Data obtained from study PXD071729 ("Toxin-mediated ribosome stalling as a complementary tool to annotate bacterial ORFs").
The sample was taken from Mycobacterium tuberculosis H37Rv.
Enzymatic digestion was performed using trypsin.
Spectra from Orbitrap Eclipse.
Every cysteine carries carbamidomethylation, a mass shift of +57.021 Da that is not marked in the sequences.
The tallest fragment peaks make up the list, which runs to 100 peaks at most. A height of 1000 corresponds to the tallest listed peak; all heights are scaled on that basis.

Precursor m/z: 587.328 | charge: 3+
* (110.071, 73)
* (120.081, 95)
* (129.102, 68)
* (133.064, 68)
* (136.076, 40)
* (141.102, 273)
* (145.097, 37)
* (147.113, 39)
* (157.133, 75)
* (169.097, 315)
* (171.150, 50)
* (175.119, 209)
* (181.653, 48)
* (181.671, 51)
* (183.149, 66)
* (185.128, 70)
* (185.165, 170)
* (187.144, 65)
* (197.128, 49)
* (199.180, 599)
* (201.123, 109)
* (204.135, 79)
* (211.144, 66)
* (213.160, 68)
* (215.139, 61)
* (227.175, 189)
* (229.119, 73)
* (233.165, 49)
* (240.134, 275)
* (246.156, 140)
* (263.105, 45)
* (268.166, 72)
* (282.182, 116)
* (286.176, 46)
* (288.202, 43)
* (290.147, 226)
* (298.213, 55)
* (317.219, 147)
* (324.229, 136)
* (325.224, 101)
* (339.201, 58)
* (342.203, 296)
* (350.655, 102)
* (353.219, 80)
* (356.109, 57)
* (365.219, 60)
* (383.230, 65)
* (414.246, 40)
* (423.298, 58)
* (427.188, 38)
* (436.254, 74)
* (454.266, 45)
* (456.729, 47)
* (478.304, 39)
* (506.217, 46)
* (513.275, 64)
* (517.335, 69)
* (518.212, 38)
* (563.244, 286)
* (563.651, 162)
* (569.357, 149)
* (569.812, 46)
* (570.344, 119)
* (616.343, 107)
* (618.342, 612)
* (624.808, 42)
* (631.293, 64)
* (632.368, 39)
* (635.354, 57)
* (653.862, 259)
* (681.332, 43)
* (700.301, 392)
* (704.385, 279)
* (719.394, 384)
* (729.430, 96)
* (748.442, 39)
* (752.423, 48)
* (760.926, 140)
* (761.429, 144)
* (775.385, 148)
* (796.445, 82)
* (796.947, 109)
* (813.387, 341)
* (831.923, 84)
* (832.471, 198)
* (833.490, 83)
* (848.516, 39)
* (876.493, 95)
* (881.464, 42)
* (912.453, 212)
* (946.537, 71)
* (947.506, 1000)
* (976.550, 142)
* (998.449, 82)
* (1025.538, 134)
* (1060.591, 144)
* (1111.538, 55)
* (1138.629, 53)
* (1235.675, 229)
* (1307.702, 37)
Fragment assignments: 175.119 [y1]; 290.147 [y2]; 506.217 [y4]; 563.244 [y5]; 700.301 [y6]; 350.655 [y6(2+)]; 813.387 [y7]; 912.453 [y8]; 456.729 [y8(2+)]; 1025.538 [y9]; 513.275 [y9(2+)]; 1138.629 [y10]; 569.812 [y10(2+)]; 1235.675 [y11]; 618.342 [y11(2+)]; 653.862 [y12(2+)]; 704.385 [y13(2+)]; 760.926 [y14(2+)]; 796.445 [y15(2+)]; 563.651 [y16(3+)]; 169.097 [b2]; 240.134 [b3]; 353.219 [b4]; 454.266 [b5]; 436.254 [b5-H2O]; 141.102 [a2]; 325.224 [a4]; 268.166 [internal ALT-H2O]; 282.182 [internal PAL]; 286.176 [internal ALT]; 324.229 [internal PLL]; 383.230 [internal PALT]; 423.298 [internal PLLV]; 110.071 [imm. H]; 761.429 [y14(2+) 13C]; 796.947 [y15(2+) 13C]
Peptide matches: {"APALTAPLLVLHGTDDR": "99%"}
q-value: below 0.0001; Source protein: Monoacylglycerol lipase (Rv0183, O07427); Protein positions: 211-227; Neutral mass: 1758.962 Da; Residues the ladder does not order: T14-D15
Looks chimeric with: LLDISDSILGK [z=2] - 147.113 [y1]; 204.135 [y2]; 227.175 [b2]; 317.219 [y3]; 342.203 [b3]; 517.335 [y5]; 719.394 [y7]; 947.506 [y9]; 1060.591 [y10]